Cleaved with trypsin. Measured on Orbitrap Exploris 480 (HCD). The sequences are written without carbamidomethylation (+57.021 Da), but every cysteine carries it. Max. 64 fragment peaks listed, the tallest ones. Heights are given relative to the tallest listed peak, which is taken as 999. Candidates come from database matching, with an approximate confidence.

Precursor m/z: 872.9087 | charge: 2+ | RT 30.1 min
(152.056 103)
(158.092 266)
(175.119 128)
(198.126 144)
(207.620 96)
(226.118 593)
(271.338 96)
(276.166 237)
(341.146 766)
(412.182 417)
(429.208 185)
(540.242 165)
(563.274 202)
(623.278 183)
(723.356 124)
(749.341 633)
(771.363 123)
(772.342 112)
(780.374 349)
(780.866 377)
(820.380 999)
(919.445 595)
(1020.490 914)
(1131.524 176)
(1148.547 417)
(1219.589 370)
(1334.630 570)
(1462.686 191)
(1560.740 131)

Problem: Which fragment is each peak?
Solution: 158.092 (a2), 175.119 (y1), 226.118 (int. PQ), 276.166 (y2), 341.146 (int. PQD), 412.182 (int. APQD), 540.242 (int. PQDAQ), 563.274 (y5), 749.341 (y7), 771.363 (y15-H2O^2), 780.374 (y15^2), 820.380 (y8), 919.445 (y9), 1020.490 (y10), 1131.524 (y11-NH3), 1148.547 (y11), 1219.589 (y12), 1334.630 (y13), 1462.686 (y14)

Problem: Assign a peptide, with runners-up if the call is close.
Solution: NAPQDAQTVAGESAETR - 0.99

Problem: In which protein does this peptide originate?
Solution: Glycolate oxidase subunit, FAD-linked (glcD, Q1LJ77), residues 2 to 18.

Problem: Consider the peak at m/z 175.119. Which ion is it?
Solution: m/z 175.119: y1, the last residue (R), charge 1+.